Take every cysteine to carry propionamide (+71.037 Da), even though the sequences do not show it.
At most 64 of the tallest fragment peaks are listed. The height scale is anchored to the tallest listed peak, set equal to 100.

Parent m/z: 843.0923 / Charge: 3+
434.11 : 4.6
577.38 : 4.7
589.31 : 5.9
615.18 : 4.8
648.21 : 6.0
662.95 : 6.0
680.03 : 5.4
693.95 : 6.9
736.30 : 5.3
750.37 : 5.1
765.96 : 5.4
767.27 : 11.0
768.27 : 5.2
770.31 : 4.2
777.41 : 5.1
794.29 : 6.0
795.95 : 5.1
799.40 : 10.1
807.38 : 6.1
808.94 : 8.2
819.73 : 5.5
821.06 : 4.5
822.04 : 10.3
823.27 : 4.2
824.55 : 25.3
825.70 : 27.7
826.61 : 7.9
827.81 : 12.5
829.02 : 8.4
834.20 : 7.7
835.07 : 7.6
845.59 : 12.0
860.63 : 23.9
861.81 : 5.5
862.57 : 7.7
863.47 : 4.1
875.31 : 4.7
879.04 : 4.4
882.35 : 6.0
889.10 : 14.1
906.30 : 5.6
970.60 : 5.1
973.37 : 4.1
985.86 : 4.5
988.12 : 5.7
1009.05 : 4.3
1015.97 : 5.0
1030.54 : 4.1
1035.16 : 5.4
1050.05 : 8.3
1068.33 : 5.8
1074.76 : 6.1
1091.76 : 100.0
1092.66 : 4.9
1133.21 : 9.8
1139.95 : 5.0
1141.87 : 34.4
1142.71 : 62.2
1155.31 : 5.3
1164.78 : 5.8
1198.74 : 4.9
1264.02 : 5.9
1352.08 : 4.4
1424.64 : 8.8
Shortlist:
- HIHLSQEDLEALFGEGYELTPK via the M+1 peak 90%
Mods: none
Chemical formula: C114H172N28O37
Monoisotopic mass: 2525.2438 Da
Matched intensity: 37%
Taxon: Eubacterium maltosivorans
Neutral mass: 2526.255 Da (M+1 peak)
Stretches of unproven order: H1-E7, D8-E10, A11-L12, Y17-E18, P21-K22
Peak labels: y6 at 750.37, y7 at 807.38, y12(2+) at 662.95, b7 at 845.59, b12(2+) at 693.95, b13(2+) at 767.27, b14(2+) at 795.95, b15(2+) at 860.63, b16(2+) at 889.10, b18(2+) at 1035.16, b19(2+) at 1091.76, b20(2+) at 1141.87, b20-H2O(2+) at 1133.21

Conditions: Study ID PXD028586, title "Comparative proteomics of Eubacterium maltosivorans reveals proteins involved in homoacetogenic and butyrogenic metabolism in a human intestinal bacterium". The sample under study is from Eubacterium maltosivorans. Cells harvested at late exponential phase; in-stage-tip preparation with DTT reduction, acrylamide alkylation, on-tip trypsin digestion on C18 membranes; nanoLC-MS/MS on an LTQ-Orbitrap XL. Sample conditions: material: cells; time: late exponential phase. Protease: trypsin. Fragmentation method: CID. Fragment tolerance: 0.5 m/z.